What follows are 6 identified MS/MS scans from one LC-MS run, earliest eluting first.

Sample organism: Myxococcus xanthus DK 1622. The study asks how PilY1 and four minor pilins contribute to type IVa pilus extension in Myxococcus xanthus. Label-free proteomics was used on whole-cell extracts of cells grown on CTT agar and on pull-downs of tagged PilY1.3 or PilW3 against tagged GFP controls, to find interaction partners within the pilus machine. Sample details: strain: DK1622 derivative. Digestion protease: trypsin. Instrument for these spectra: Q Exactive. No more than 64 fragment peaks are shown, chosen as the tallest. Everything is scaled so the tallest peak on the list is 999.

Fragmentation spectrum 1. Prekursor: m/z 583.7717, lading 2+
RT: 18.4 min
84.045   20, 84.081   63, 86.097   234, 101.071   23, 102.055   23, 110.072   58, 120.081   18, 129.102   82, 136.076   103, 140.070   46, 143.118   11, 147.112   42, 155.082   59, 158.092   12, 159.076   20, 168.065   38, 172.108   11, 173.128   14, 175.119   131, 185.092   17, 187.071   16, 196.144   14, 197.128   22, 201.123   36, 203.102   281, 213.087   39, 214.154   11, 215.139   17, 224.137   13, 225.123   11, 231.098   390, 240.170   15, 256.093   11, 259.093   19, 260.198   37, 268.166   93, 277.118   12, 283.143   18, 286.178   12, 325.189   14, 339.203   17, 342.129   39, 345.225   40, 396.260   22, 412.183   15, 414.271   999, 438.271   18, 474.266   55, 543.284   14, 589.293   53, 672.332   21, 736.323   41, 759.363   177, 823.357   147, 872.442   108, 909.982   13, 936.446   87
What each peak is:
Imm-E-H2O: 84.045
Imm-L/I: 86.097
Imm-E: 102.055
y(1)-NH3: 158.092
y(1): 175.119
a(2): 203.102
b(2)-H2O: 213.087
b(2): 231.098
y(3): 345.225
y(7)^2+: 412.183
y(4): 474.266
y(5): 589.293
y(6)-CH4SO: 672.332
y(6): 736.323
y(7)-CH4SO: 759.363
y(7): 823.357
y(8)-CH4SO: 872.442
y(8): 936.446
Proposed sequence: TEISM[Oxidation]DEAVR (confident)
Modifications: oxidation on M5
Calculated mass: 1165.5285 Da
Residues whose order the peaks leave open: T1-E2, A8-V9

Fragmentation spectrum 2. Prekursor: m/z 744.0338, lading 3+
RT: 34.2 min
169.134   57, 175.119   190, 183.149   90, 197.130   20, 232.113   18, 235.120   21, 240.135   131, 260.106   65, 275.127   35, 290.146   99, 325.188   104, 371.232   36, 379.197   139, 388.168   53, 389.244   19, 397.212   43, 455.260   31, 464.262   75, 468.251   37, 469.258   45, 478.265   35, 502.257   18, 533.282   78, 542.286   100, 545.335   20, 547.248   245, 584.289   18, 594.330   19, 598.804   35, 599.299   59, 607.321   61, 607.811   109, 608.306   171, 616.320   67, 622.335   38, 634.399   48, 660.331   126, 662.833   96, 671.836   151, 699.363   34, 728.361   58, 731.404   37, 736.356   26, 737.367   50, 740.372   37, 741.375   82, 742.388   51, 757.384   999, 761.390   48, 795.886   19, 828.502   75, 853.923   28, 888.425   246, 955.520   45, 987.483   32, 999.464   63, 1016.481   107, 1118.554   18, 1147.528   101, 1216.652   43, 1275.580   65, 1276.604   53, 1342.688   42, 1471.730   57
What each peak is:
internal PV-CO: 169.134
y(1): 175.119
internal PV: 197.130
internal QM-CO: 232.113
internal HP: 235.120
b(2)-H2O: 240.135
internal QM: 260.106
internal HH: 275.127
y(2): 290.146
internal PVQ: 325.188
b(3): 371.232
y(7)^2+: 379.197
internal QMQ: 388.168
b(4)-NH3: 468.251
b(8)-H2O^2+: 469.258
b(8)^2+: 478.265
internal LNHH: 502.257
b(9)-H2O^2+: 533.282
b(9)^2+: 542.286
y(5): 547.248
internal PVQMQ: 584.289
b(10)-H2O^2+: 598.804
b(10)-NH3^2+: 599.299
b(10)^2+: 607.811
b(5): 622.335
y(6): 660.331
b(11)-H2O^2+: 662.833
b(11)^2+: 671.836
b(12)-H2O^2+: 728.361
y(13)^2+: 736.356
b(12)^2+: 737.367
y(7)-NH3: 740.372
b(6)-H2O: 741.375
y(7): 757.384
y(14)-H2O^2+: 795.886
y(8): 888.425
b(8): 955.520
y(9)-NH3: 999.464
y(9): 1016.481
y(10): 1147.528
y(11): 1275.580
b(11): 1342.688
y(13): 1471.730
Proposed sequence: EKLNHHPVQMQMPIGAEDR (confident)
Modifications: none
Calculated mass: 2229.0783 Da
Residues whose order the peaks leave open: E1-L3, N4-H5, P7-V8, G15-E17

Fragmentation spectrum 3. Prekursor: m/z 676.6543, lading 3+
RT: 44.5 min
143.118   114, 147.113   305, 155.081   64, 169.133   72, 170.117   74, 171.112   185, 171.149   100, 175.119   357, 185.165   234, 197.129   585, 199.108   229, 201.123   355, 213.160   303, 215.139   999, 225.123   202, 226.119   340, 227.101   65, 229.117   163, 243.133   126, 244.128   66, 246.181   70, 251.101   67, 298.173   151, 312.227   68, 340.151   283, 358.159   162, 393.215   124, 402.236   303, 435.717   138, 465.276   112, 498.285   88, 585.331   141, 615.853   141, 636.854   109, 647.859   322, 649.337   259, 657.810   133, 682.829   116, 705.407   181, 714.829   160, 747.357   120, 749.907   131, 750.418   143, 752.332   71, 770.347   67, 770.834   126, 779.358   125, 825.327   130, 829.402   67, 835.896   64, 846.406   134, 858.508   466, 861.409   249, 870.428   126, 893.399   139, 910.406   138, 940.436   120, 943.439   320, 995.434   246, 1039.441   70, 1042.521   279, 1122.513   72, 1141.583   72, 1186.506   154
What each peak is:
y(1): 147.113
a(2): 215.139
b(2)-H2O: 225.123
b(2): 243.133
y(2): 246.181
b(3)-H2O: 340.151
b(3): 358.159
y(3): 393.215
y(6)-CH4SO: 585.331
y(6): 649.337
y(11)^2+: 657.810
y(12)-CH4SO^2+: 682.829
y(12)^2+: 714.829
y(13)-CH4SO^2+: 747.357
y(13)-H2O^2+: 770.347
y(13)-NH3^2+: 770.834
y(13)^2+: 779.358
y(14)^2+: 835.896
y(8)-CH4SO: 846.406
y(15)-CH4SO^2+: 861.409
y(15)^2+: 893.399
y(8): 910.406
y(9): 1039.441
y(10)-CH4SO: 1122.513
y(10): 1186.506
Proposed sequence: EIDLENKFENM[Oxidation]GAQM[Oxidation]VK (confident)
Modifications: oxidation on M11 and oxidation on M15
Calculated mass: 2026.9340 Da
Residues whose order the peaks leave open: E1-I2, N10-M11, G12-Q14

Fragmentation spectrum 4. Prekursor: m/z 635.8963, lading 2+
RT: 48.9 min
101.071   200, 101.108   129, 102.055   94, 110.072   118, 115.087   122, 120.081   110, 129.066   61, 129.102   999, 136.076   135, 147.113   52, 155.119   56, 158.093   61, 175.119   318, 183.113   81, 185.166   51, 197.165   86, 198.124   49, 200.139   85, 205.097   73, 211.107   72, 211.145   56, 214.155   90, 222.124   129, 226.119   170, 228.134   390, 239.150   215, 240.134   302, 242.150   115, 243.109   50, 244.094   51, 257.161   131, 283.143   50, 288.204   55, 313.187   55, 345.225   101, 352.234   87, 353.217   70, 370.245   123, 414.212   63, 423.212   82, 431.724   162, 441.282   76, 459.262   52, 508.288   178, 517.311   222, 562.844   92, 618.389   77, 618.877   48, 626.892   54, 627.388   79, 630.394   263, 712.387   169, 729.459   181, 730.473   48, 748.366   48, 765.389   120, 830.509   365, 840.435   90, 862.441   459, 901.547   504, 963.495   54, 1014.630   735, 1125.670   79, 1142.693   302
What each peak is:
Imm-Q: 101.071
a(1): 101.108
internal GA: 129.066
y(1)-NH3: 158.093
y(1): 175.119
internal QL-CO: 214.155
b(2)-H2O: 239.150
b(2)-NH3: 240.134
internal QL: 242.150
b(2): 257.161
y(2): 288.204
internal QLA: 313.187
b(3)-H2O: 352.234
b(3)-NH3: 353.217
b(3): 370.245
b(4): 441.282
y(5): 517.311
y(11)-H2O^2+: 562.844
precursor-H2O^2+: 626.892
precursor-NH3^2+: 627.388
y(6): 630.394
y(7): 729.459
y(8): 830.509
y(9): 901.547
y(10): 1014.630
y(11)-NH3: 1125.670
y(11): 1142.693
Proposed sequence: KQLATVLGATLR (confident)
Modifications: none
Calculated mass: 1269.7769 Da
Residues whose order the peaks leave open: G8-T10
Looks chimeric with: LNIDENQDTPQEYGIR, 3+, precursor 635.64. Ions: b(2) 228.134, y(3) 345.225, y(4) 508.288, y(6) 765.389, y(7) 862.441, y(8) 963.495

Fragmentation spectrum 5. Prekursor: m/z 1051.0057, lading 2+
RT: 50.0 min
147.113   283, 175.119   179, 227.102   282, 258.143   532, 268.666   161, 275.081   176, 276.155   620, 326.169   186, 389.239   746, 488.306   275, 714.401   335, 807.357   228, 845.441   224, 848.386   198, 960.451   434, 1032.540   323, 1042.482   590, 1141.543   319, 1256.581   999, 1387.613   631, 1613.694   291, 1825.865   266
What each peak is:
y(1): 147.113
internal PE: 227.102
y(2)-H2O: 258.143
b(2): 275.081
y(2): 276.155
internal PEV: 326.169
y(3): 389.239
y(4): 488.306
y(6): 714.401
b(14)^2+: 807.357
y(7): 845.441
b(15)-NH3^2+: 848.386
precursor-NH3^2+: 1042.482
b(10): 1141.543
b(11): 1256.581
b(12): 1387.613
b(14): 1613.694
b(16): 1825.865
Proposed sequence: C[Carbamidomethyl]NTGLVQRPDDMPEVIEK (fairly confident)
Modifications: carbamidomethylation on C1
Calculated mass: 2099.9980 Da
Residues whose order the peaks leave open: C1-N2, T3-D10, P13-E14

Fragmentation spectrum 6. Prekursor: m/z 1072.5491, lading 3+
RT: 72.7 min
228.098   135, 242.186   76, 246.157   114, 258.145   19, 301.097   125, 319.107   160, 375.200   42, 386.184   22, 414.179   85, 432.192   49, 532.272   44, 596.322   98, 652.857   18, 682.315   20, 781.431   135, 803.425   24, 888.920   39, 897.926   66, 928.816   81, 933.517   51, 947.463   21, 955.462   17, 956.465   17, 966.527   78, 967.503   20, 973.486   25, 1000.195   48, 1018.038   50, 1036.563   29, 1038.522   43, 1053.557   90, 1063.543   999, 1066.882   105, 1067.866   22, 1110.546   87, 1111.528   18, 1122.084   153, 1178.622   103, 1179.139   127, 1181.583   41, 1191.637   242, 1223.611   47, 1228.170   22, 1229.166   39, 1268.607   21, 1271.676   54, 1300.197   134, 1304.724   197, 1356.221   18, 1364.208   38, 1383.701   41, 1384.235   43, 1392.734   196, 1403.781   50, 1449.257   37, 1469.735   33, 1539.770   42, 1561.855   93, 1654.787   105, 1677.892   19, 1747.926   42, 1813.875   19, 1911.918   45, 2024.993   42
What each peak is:
internal IK: 242.186
y(2): 246.157
internal GTV: 258.145
b(3)-H2O: 301.097
b(3): 319.107
y(3): 375.200
b(4)-H2O: 414.179
b(4): 432.192
y(9)^2+: 532.272
y(10)^2+: 596.322
y(11)^2+: 652.857
y(14)^2+: 781.431
y(7): 803.425
b(19)-H2O^2+: 897.926
b(20)-H2O^2+: 947.463
b(10)-H2O: 955.462
b(20)^2+: 956.465
b(10): 973.486
y(29)^3+: 1000.195
y(19)^2+: 1018.038
y(20)^2+: 1053.557
y(9): 1063.543
precursor-NH3^3+: 1066.882
b(11): 1110.546
y(21)^2+: 1122.084
y(22)^2+: 1178.622
b(12): 1181.583
y(10): 1191.637
y(23)^2+: 1228.170
b(13): 1268.607
y(24)^2+: 1271.676
y(25)^2+: 1300.197
y(11): 1304.724
y(26)^2+: 1364.208
y(27)-NH3^2+: 1384.235
y(27)^2+: 1392.734
y(12): 1403.781
y(28)^2+: 1449.257
b(16): 1539.770
y(14): 1561.855
b(17): 1654.787
y(16): 1747.926
b(20): 1911.918
b(21): 2024.993
Proposed sequence: GC[Carbamidomethyl]TIGQGSVLHASTVADGTVIKPYSVLEEAR (confident)
Modifications: carbamidomethylation on C2
Calculated mass: 3214.6292 Da
Residues whose order the peaks leave open: G1-C2, T14-V15, G18-T19, P23-Y24, S25-E28, A30-R31